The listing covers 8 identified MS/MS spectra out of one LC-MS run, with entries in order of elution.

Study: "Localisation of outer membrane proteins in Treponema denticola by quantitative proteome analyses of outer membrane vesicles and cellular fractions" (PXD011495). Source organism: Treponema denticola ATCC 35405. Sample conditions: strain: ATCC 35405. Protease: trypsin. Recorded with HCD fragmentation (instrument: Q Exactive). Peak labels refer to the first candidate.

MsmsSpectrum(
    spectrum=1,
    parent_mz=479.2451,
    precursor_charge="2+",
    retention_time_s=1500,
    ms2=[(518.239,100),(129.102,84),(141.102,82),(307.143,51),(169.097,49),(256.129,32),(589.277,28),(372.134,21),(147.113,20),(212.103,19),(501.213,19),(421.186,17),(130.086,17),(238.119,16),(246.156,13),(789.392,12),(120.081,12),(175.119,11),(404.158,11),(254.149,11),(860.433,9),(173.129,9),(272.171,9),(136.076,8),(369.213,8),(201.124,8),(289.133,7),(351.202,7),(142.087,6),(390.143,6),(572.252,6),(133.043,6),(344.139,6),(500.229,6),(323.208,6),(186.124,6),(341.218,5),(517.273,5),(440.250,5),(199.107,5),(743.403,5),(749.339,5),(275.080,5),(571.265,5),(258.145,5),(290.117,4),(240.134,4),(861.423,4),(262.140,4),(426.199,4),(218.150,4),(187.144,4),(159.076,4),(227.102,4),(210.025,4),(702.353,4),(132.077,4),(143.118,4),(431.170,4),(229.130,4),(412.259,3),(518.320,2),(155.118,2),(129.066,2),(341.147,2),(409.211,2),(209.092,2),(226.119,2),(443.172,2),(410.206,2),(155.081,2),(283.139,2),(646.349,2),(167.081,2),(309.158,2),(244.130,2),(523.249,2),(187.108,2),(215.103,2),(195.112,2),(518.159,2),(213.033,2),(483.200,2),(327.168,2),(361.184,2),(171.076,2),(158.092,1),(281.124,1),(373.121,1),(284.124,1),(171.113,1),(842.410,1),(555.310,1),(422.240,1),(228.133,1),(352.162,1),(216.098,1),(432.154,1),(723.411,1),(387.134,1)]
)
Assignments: 129.102 is y1-H2O; 130.086 is y1-NH3; 133.043 is immonium C(cam); 141.102 is a2; 147.113 is y1; 159.076 is AS internal; 169.097 is b2; 173.129 is SL-CO internal; 201.124 is SL internal; 212.103 is PN internal; 228.133 is a3; 238.119 is b3-H2O; 256.129 is b3; 275.080 is NC[+57.0215] internal; 283.139 is APN internal; 289.133 is y2-H2O; 290.117 is y2-NH3; 307.143 is y2; 341.218 is a4; 351.202 is b4-H2O; 369.213 is b4; 372.134 is PNC[+57.0215] internal; 404.158 is y3-NH3; 412.259 is a5; 421.186 is y3; 422.240 is b5-H2O; 440.250 is b5; 443.172 is APNC[+57.0215] internal; 500.229 is y4-H2O; 501.213 is y4-NH3; 518.239 is y4; 572.252 is y5-NH3; 589.277 is y5; 789.392 is y7; 860.433 is y8
Leading candidate: PASLAPNC[+57.0215]K
Certainty: 99%

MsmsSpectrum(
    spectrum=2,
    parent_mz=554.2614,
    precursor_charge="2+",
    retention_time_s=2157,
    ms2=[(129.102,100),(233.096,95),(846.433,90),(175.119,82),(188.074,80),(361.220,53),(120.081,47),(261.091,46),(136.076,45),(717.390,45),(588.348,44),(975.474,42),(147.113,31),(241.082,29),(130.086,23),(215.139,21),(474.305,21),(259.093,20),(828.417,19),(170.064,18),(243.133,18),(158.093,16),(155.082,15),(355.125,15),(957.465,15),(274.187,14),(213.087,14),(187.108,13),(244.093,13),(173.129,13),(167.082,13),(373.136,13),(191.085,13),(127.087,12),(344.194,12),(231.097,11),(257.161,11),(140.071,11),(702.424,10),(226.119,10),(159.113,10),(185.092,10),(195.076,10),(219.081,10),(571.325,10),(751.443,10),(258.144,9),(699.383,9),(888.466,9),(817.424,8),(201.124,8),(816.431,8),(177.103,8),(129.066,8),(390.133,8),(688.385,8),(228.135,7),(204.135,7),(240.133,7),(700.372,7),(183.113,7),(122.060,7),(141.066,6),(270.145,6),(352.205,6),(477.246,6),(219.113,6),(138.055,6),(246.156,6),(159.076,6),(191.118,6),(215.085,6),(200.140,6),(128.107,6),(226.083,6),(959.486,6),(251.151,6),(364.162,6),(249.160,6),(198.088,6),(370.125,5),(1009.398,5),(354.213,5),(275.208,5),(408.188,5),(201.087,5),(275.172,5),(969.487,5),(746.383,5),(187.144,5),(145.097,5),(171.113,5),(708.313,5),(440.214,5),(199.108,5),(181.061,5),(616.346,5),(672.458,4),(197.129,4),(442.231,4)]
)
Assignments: 158.093 is y1-NH3; 175.119 is y1; 233.096 is a2; 257.161 is y2-NH3; 261.091 is b2; 274.187 is y2; 344.194 is y3-NH3; 355.125 is EEN-H2O internal; 361.220 is y3; 373.136 is EEN internal; 390.133 is b3; 474.305 is y4; 571.325 is y5-NH3; 588.348 is y5; 699.383 is y6-H2O; 717.390 is y6; 828.417 is y7-H2O; 846.433 is y7; 957.465 is y8-H2O; 975.474 is y8
Leading candidate: MEEENISVR selected as M+1
Certainty: 99%

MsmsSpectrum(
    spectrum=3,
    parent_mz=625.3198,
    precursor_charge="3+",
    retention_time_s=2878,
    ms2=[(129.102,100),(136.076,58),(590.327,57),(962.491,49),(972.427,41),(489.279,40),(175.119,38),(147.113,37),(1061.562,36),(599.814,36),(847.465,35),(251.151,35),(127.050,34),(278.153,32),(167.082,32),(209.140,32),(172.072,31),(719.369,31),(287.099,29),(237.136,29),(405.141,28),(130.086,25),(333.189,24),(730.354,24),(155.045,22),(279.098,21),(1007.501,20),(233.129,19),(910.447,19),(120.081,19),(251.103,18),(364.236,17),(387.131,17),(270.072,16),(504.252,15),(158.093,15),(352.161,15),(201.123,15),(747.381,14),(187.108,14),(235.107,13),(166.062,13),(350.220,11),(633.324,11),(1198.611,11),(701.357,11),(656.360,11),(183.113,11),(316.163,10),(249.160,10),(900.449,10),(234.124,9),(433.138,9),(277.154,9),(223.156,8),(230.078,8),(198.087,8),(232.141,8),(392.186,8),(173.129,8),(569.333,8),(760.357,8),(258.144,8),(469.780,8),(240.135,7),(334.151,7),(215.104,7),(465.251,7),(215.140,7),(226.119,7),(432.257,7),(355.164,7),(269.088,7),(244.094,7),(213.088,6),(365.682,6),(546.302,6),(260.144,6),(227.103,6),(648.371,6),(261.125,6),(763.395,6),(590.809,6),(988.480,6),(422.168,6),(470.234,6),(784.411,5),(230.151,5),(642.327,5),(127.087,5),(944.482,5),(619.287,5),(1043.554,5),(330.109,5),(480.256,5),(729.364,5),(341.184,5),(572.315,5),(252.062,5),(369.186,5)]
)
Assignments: 136.076 is immonium Y; 155.045 is b2-NH3; 158.093 is y1-NH3; 172.072 is b2; 175.119 is y1; 232.141 is y2; 240.135 is TGV-H2O internal; 258.144 is TGV internal; 269.088 is b3-H2O; 270.072 is b3-NH3; 287.099 is b3; 316.163 is y3-NH3; 333.189 is y3; 350.220 is LHV internal; 352.161 is HVD internal; 364.236 is LLH internal; 432.257 is y4; 433.138 is b4-NH3; 480.256 is HVDK internal; 489.279 is y5; 572.315 is y6-H2O; 590.327 is y6; 590.809 is y11-H2O++; 599.814 is y11++; 656.360 is y12++; 701.357 is y7-H2O; 719.369 is y7; 847.465 is y8; 900.449 is y16-NH3++; 944.482 is y9-H2O; 962.491 is y9; 1043.554 is y10-H2O; 1061.562 is y10; 1198.611 is y11
Leading candidate: GNDYLLHVDKETGVTGR
Certainty: 99%

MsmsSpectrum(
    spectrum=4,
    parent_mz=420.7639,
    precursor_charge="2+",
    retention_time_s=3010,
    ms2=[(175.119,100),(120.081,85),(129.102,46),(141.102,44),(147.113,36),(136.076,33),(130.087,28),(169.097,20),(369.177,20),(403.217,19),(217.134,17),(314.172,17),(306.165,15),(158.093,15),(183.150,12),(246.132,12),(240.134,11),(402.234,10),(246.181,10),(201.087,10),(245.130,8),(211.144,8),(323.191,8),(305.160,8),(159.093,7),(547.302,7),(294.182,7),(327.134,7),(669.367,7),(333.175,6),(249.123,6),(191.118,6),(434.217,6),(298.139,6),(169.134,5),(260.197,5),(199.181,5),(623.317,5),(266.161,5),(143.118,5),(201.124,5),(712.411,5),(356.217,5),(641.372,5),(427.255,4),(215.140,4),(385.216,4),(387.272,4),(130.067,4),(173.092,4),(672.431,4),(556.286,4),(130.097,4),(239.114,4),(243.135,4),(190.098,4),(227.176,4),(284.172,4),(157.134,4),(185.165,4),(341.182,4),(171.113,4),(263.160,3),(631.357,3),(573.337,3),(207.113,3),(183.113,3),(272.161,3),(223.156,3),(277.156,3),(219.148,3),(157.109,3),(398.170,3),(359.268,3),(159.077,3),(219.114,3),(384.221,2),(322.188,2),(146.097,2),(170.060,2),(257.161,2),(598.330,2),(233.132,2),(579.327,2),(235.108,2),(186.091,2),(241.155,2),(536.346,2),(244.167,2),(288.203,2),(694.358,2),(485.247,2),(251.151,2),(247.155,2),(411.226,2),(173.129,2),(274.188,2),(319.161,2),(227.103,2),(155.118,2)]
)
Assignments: 129.102 is y1-H2O; 130.087 is y1-NH3; 141.102 is a2; 147.113 is y1; 169.097 is b2; 240.134 is b3; 246.181 is y2; 314.172 is AEI internal; 341.182 is a4; 356.217 is EIL internal; 359.268 is y3; 369.177 is b4; 427.255 is AEIL internal; 672.431 is y6
Leading candidate: [+26.0157]-AAAEILVK
Certainty: 85%
Could also be: something unlisted (15%)

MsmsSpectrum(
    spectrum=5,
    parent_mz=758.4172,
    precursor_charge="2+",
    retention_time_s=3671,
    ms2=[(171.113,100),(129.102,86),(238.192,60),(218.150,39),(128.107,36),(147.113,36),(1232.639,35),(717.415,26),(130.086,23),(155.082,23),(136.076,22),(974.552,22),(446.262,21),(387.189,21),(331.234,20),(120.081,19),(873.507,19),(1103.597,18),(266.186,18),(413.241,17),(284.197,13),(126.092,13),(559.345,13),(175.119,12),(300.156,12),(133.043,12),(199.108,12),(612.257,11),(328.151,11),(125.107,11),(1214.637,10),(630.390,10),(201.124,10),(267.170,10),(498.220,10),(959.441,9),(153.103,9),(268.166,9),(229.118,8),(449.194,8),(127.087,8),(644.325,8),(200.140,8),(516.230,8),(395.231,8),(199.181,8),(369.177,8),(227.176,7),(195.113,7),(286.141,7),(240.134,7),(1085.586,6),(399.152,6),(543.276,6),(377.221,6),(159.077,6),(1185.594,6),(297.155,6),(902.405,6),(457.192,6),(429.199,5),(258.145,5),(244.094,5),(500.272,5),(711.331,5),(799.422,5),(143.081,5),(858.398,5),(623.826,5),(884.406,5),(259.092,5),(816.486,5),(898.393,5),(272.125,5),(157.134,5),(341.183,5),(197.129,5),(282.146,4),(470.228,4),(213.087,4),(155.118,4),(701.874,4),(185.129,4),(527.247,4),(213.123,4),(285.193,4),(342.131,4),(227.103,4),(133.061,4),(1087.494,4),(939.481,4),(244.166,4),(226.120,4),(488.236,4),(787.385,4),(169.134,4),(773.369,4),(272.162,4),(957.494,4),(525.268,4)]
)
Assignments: 128.107 is a1; 129.102 is y1-H2O; 130.086 is y1-NH3; 147.113 is y1; 200.140 is y2-H2O; 201.124 is y2-NH3; 218.150 is y2; 240.134 is TGV-H2O internal; 258.145 is TGV internal; 266.186 is b2-H2O; 267.170 is b2-NH3; 272.162 is SAL internal; 284.197 is b2; 300.156 is ALD internal; 331.234 is y3; 369.177 is KEE-H2O internal; 387.189 is KEE internal; 395.231 is b3-H2O; 413.241 is b3; 446.262 is y4; 488.236 is KEET internal; 559.345 is y5; 630.390 is y6; 717.415 is y7; 799.422 is b7; 816.486 is y8; 873.507 is y9; 939.481 is b9-H2O; 957.494 is b9; 974.552 is y10; 1085.586 is y11-H2O; 1103.597 is y11; 1185.594 is b11; 1214.637 is y12-H2O; 1232.639 is y12
Leading candidate: [+42.0106]-IKEETGVSALDIAK
Certainty: 85%
Could also be: something unlisted (15%)

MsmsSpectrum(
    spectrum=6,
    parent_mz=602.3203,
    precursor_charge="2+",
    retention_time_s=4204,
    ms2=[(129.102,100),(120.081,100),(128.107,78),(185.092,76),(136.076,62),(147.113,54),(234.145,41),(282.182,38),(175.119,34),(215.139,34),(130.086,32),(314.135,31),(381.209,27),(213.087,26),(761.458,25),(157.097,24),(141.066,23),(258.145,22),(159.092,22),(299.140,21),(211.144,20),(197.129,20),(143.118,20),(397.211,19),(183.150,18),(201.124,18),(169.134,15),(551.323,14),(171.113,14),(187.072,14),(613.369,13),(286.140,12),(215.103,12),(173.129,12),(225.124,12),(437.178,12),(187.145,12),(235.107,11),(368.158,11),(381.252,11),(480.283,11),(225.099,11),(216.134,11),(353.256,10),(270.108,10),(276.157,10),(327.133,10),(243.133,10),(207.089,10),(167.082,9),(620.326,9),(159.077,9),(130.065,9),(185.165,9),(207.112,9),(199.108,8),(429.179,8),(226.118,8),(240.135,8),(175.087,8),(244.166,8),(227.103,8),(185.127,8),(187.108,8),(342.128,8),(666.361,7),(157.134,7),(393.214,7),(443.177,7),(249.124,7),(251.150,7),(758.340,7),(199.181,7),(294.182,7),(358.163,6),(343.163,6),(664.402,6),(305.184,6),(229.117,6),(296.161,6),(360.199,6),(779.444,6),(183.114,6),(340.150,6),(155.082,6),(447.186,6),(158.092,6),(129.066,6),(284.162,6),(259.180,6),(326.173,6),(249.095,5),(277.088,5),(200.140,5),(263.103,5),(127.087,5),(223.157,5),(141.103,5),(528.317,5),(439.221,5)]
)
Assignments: 120.081 is immonium F; 129.102 is y1-H2O; 130.086 is y1-NH3; 147.113 is y1; 157.097 is a2; 167.082 is b2-H2O; 185.092 is b2; 216.134 is y2-H2O; 234.145 is y2; 282.182 is PLA internal; 286.140 is a3; 314.135 is b3; 381.252 is PLAV internal; 443.177 is b4; 480.283 is y4; 528.317 is PLAVF internal; 551.323 is y5; 664.402 is y6; 761.458 is y7
Leading candidate: [+26.0157]-TGEEPLAVFSK
Certainty: 85%
Could also be: something unlisted (15%)

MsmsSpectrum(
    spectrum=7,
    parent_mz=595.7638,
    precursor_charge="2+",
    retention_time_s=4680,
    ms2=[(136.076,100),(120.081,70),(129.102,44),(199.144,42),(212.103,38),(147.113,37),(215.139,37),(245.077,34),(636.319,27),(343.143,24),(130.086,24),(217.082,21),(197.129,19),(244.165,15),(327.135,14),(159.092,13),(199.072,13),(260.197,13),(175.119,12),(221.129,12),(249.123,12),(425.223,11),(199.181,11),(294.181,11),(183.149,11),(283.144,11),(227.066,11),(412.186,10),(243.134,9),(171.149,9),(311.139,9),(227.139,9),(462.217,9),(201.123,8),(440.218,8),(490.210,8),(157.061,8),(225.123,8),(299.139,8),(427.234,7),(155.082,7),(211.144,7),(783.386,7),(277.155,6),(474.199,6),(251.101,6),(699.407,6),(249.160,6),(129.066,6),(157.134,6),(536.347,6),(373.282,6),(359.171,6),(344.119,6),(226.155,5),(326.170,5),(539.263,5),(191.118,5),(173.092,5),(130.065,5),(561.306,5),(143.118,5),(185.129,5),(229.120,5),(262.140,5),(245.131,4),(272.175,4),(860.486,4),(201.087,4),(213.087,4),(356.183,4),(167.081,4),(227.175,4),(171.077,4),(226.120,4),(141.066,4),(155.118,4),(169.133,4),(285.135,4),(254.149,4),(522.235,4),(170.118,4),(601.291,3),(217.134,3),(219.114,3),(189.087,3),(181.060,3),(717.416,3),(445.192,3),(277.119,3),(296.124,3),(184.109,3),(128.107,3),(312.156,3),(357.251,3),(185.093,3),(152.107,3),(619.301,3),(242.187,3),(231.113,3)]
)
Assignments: 120.081 is immonium F; 129.102 is y1-H2O; 130.086 is y1-NH3; 136.076 is immonium Y; 147.113 is y1; 217.082 is a2; 227.066 is b2-H2O; 245.077 is b2; 277.155 is y2-NH3; 294.181 is y2; 343.143 is PNM internal; 359.171 is FPN internal; 425.223 is y3; 490.210 is FPNM internal; 522.235 is y4-NH3; 539.263 is y4; 636.319 is y5; 783.386 is y6
Leading candidate: [+42.0106]-SDYFPNMFK
Certainty: 85%
Could also be: something unlisted (15%)

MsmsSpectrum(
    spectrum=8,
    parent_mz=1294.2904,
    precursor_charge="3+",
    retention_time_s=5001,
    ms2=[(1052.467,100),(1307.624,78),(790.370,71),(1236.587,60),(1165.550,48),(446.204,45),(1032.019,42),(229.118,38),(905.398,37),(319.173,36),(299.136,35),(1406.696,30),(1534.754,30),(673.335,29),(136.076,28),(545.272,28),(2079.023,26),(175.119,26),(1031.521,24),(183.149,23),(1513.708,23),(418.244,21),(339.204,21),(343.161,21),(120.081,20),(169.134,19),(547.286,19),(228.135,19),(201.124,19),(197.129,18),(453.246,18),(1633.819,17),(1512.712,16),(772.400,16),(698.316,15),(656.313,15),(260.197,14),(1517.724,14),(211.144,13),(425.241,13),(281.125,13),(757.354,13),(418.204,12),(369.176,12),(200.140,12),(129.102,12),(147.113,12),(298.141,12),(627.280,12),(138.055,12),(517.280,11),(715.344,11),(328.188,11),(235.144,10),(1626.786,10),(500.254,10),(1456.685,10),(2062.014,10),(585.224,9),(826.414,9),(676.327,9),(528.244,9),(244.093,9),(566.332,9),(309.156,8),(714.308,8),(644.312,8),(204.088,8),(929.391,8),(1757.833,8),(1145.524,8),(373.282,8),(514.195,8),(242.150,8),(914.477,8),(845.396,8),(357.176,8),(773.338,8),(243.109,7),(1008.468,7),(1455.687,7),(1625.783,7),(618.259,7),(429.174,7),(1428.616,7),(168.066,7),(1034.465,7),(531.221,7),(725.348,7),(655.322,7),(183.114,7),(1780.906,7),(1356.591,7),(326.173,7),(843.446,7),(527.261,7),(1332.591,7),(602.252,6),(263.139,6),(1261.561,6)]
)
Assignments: 120.081 is immonium F; 175.119 is y1; 183.149 is LP-CO internal; 200.140 is NL-CO internal; 201.124 is a2; 211.144 is LP internal; 228.135 is NL internal; 229.118 is b2; 242.150 is ALG internal; 244.093 is NE internal; 281.125 is PSN-H2O internal; 299.136 is PSN internal; 319.173 is y3; 343.161 is b3; 357.176 is DALG internal; 418.244 is y4; 446.204 is PSNF internal; 545.272 is PSNFV internal; 547.286 is y5; 627.280 is b6-NH3; 644.312 is b6; 673.335 is PSNFVQ internal; 676.327 is y6; 698.316 is b7-NH3; 715.344 is b7; 773.338 is y7-NH3; 790.370 is y7; 905.398 is y8; 929.391 is b9-NH3; 1034.465 is y9-H2O; 1052.467 is y9; 1165.550 is y10; 1236.587 is y11; 1261.561 is b12; 1307.624 is y12; 1332.591 is b13; 1406.696 is y13; 1517.724 is y14-NH3; 1534.754 is y14; 1633.819 is y15; 2079.023 is y19
Leading candidate: IDNLGMAC[+57.0215]ASIDALGDALPSNFVQVAAIFDNEEVGSR selected as M+1
Certainty: 98%